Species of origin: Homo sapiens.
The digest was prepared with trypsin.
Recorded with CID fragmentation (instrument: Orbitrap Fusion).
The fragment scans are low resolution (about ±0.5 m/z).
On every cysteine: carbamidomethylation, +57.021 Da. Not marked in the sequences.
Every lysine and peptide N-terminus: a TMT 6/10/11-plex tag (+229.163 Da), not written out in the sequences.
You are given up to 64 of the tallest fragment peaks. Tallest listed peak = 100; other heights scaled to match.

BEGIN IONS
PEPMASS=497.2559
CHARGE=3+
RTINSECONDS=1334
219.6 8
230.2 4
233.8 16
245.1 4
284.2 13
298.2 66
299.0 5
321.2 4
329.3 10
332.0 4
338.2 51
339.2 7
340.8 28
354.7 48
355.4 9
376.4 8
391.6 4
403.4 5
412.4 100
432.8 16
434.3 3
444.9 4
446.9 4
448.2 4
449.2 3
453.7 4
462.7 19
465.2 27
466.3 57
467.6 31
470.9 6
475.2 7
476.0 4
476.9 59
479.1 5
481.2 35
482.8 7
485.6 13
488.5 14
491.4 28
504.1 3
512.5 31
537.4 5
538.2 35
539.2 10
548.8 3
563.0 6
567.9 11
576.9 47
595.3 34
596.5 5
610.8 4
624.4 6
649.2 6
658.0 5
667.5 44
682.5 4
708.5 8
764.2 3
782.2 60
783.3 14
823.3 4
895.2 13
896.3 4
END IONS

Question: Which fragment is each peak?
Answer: y2 +YR (338.2); y4 +AE (538.2); y5 +E (667.5); y6 +D (782.2); y6++ (391.6); b1 +V (329.3); b2 +H (466.3); b2++ (233.8); b3 +E (595.3); b3++ (298.2); b4 +L (708.5); b4++ (354.7); b5 +D (823.3); b5++ (412.4); b6++ +E (476.9); b7++ +A (512.5); b8++ +E (576.9); y2-NH3 (321.2); b8-H2O++ (567.9); precursor-H2O+++ (491.4); y4 isotope (539.2); y6 isotope (783.3)

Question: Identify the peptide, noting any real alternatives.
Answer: VHELDEAEYR, very strong, 99%